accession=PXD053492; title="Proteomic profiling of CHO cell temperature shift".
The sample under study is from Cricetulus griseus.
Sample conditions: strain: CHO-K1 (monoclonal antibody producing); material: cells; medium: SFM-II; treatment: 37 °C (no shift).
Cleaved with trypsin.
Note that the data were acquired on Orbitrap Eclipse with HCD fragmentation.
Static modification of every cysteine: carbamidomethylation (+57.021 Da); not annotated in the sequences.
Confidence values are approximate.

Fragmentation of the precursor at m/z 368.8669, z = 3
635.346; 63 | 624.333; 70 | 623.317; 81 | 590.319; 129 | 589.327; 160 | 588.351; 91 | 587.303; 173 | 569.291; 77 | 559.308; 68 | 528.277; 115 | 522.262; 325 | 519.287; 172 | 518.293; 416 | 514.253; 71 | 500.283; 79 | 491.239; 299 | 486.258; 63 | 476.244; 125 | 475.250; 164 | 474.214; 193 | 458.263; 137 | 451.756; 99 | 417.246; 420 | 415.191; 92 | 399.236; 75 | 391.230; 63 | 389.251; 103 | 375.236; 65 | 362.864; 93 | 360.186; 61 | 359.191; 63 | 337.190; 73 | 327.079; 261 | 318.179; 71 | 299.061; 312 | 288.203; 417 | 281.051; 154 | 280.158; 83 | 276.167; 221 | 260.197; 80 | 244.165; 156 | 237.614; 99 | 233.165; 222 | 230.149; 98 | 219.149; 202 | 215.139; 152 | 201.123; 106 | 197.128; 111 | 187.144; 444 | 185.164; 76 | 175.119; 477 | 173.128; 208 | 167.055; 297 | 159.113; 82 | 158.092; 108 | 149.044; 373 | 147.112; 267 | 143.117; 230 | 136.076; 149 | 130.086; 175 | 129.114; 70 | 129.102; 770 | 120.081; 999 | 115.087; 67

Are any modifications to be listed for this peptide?
No modification to report.

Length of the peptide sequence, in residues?
Length: 9 residues.

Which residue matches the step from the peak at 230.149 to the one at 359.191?
gap=129.042; residue=glutamate (E); residue mass=129.043

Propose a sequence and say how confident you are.
TKEIDELTR
Reliability: very strong
Alternatives: none close

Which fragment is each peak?
129.114 = R immonium | 158.092 = y1-NH3 | 175.119 = y1 | 230.149 = b2 | 276.167 = y2 | 359.191 = b3 | 362.864 = precursor-H2O+++ | 389.251 = y3 | 500.283 = y4-H2O | 518.293 = y4 | 559.308 = a5 | 569.291 = b5-H2O | 587.303 = b5

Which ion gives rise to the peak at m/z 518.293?
m/z 518.293: y4, the last 4 residues (ELTR), charge 1+.

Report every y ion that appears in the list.
y1, y2, y3 and y4.